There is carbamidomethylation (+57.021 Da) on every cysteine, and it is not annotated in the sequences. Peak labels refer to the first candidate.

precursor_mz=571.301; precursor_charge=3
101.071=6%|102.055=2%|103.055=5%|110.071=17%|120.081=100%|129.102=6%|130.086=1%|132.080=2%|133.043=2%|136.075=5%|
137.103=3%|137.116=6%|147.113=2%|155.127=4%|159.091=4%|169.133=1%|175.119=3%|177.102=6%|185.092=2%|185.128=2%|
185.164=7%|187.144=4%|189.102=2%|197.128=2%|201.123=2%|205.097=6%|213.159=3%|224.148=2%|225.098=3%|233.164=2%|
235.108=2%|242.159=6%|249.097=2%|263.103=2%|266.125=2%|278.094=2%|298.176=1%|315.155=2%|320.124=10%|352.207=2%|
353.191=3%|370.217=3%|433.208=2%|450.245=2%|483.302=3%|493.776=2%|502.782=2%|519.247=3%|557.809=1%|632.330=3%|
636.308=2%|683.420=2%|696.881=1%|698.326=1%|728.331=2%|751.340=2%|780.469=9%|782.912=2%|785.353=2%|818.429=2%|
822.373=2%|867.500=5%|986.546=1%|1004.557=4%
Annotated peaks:
y1 +K[+8.0142]: 155.127
y2 +S: 242.159
y3 +Q: 370.217
y4 +L: 483.302
y6 +SI: 683.420
y7 +P: 780.469
y8 +S: 867.500
y9 +H: 1004.557
y9++: 502.782
y14++: 782.912
b2 +FG: 205.097
b3 +D: 320.124
y1-H2O: 137.116
y2-H2O: 224.148
y3-H2O: 352.207
y3-NH3: 353.191
y9-H2O: 986.546
y9-H2O++: 493.776
y10-H2O++: 557.809
a2: 177.102
internal SP: 185.092
internal SI: 201.123
internal HS: 225.098
internal DF-CO: 235.108
internal DF: 263.103
internal QH: 266.125
internal PSI: 298.176
internal GDFL: 433.208
imm(Q): 101.071
imm(H): 110.071
imm(F): 120.081
Top hit: FGDFLQHSPSILQSK[+8.0142] (firm, 99%)
Chemical formula: C72[13C]6H118N18[15N]2O23; Matched intensity: 71%; Bond coverage: 11 of 14; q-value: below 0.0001; Protein match: Kinesin-like protein KIF20B (KIF20B, Q96Q89); Taxon: Homo sapiens; Neutral mass: 1710.881 Da

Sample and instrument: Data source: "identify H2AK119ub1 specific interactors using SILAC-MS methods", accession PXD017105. The analysed material came from Homo sapiens. The sample: strain: HEK293T; material: nuclear extract pull-down; extract: mononucleosome pull-down, in-gel digest; bait: H2AK119ub1 mononucleosome and unmodified H2A mononucleosome mixed. The sample was digested using trypsin. Tandem mass spectra were obtained on Q Exactive by means of HCD fragmentation.